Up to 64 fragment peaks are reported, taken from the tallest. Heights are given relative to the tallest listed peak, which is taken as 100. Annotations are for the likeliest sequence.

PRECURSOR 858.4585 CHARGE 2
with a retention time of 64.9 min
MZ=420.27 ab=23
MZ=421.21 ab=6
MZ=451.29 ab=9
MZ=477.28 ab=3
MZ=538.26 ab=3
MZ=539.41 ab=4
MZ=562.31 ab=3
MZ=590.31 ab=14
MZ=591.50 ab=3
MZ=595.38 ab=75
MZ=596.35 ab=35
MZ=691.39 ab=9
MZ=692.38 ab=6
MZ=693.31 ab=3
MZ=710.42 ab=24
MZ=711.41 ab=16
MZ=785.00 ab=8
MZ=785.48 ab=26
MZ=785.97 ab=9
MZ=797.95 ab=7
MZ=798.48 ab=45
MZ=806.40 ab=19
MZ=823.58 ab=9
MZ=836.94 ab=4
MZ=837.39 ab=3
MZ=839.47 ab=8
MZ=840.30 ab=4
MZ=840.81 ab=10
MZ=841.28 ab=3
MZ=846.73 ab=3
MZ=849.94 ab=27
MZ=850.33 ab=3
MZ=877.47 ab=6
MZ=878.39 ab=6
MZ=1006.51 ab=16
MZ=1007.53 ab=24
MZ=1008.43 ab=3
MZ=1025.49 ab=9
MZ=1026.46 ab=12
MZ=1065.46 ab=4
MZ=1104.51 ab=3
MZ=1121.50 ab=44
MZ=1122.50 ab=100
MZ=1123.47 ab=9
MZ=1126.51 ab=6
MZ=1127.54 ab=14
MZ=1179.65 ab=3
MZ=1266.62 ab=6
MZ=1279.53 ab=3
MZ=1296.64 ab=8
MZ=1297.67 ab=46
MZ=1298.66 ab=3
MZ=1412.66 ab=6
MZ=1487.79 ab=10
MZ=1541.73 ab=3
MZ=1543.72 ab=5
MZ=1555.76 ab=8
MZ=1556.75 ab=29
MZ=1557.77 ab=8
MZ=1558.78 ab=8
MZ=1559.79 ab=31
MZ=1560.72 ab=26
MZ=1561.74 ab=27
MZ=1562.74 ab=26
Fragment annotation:
* 595.38 = y3
* 1121.50 = b7
* 596.35 = y3 iso1
* 710.42 = y4
* 1007.53 = y6-H2O
* 420.27 = b1
* 1006.51 = b6
* 590.31 = b3
* 691.39 = b4
* 1025.49 = y6
* 451.29 = y1
* 839.47 = y5
* 1296.64 = y9
* 1126.51 = y7
* 421.21 = b1 iso1
* 877.47 = b5
* 840.30 = y5 iso1
* 591.50 = b3 iso1
* 477.28 = b2
* 538.26 = y2
* 562.31 = a3
* 1104.51 = b7-NH3
Best hit: (tmtpro)-DGLTWEDGSK(tmtpro) (99%)
PTMs: a TMTpro tag on the N-terminus and a TMTpro tag on K10; Molecular formula: C63[13C]14H120N14[15N]4O25; Calculated mass: 1714.9023 Da; Explained intensity: 36%; Cleavages seen: 9 of 9; Neutral mass: 1714.902 Da

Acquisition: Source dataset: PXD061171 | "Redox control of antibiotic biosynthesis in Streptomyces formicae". The sample was obtained from Streptomyces formicae. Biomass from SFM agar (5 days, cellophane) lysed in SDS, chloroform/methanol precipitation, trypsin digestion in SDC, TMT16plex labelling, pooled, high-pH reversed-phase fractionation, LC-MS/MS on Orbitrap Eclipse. Experimental condition: material: whole-cell biomass; medium: SFM agar; time: 5 days growth. Digestion of the proteins employed trypsin. Measured on Orbitrap Eclipse (CID). Fragments were measured at unit resolution, so match them within 0.5 m/z.